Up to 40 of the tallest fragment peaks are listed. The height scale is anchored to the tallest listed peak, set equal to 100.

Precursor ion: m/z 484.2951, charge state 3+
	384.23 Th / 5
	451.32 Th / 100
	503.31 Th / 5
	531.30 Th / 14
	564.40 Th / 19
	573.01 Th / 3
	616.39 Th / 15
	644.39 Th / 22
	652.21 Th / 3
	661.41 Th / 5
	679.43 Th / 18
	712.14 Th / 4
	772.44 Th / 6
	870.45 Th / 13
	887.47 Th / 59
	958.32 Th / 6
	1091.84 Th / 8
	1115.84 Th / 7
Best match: GGRIFLQDIK[+304.2071]
Estimated confidence: secure
Modified residues: a TMTpro tag on K10
Formula: C60[13C]7H112N16[15N]2O17
Monoisotopic mass: 1449.8628 Da
Mass error: +0.4 ppm
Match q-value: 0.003
Protein: Ferritin heavy chain (FTH1, P02794)
Precursor neutral mass: 1449.863 Da
Residues whose order the peaks leave open: G1-I4
Annotation: [(451.32, "y1 +K[+304.2071]"), (564.40, "y2 +I"), (679.43, "y3 +D"), (384.23, "b4"), (531.30, "b5 +F"), (644.39, "b6 +L"), (772.44, "b7 +Q"), (887.47, "b8 +D"), (661.41, "y3-H2O"), (870.45, "b8-NH3"), (616.39, "a6")]

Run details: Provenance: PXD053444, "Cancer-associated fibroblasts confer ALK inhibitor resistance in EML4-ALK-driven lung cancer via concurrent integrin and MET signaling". This sample is of Homo sapiens origin. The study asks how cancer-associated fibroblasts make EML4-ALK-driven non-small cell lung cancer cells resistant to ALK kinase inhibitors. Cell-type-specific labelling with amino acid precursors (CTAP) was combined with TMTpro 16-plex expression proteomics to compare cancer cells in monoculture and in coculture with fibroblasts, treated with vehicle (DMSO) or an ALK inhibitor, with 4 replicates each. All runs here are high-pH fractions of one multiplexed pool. Sample details: run type: fraction series; extract: whole proteome (no phospho-enrichment); tmt channels: vehicle (DMSO) or ALK inhibitor (AL1), monoculture or coculture with fibroblasts, 4 replicates each; fraction: 16. Protease: trypsin. MS instrument: Q Exactive.